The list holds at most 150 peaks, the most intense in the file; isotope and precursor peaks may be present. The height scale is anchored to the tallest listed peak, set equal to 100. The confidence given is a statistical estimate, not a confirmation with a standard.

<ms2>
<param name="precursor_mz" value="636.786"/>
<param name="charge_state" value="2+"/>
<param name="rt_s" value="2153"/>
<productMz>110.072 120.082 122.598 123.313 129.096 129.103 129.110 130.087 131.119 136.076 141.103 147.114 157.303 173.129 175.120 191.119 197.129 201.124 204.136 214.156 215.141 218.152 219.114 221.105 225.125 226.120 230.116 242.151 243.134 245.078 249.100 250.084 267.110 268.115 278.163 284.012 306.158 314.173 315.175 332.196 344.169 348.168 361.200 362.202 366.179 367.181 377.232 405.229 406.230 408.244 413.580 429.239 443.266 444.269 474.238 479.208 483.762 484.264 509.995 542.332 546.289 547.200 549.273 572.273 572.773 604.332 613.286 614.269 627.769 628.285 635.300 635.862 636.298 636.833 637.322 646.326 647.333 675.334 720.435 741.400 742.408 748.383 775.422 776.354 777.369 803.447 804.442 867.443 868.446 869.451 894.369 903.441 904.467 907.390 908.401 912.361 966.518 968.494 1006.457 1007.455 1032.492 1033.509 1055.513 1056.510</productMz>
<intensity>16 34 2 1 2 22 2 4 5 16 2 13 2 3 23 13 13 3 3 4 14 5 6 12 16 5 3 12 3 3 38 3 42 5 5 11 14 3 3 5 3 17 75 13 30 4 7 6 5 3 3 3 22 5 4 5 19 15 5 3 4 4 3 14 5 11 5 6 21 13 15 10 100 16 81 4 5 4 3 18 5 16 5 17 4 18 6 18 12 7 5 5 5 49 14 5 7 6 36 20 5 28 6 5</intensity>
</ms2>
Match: EHVMYHDWR (99%)
PTMs: none
Molecular formula: C57H77N17O15S
Monoisotopic mass: 1271.5506 Da
Explained intensity: 36%
Cleavages seen: 7 of 8
Precursor neutral mass: 1271.557 Da
Peak identities: y1+ +R 175.120, y2+ +W 361.200, y4+ +HD 613.286, y5+ +Y 776.354, y6+ +M 907.390, y7+ +V 1006.457, y8++ +H 572.273, b2+ +EH 267.110, b3+ +V 366.179, b7+ 912.361, y2-NH3+ 344.169, b2-H2O+ 249.100, b3-H2O+ 348.168, b4-H2O+ 479.208, b7-H2O+ 894.369, internal-MYHD 547.200, imm H 110.072, imm Y 136.076, b2+ M+1 268.115, y2+ M+1 362.202, b3+ M+1 367.181, y8++ M+1 572.773, y6+ M+1 908.401, y7+ M+1 1007.455

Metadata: The sample comes from Homo sapiens. The fragments were produced by HCD.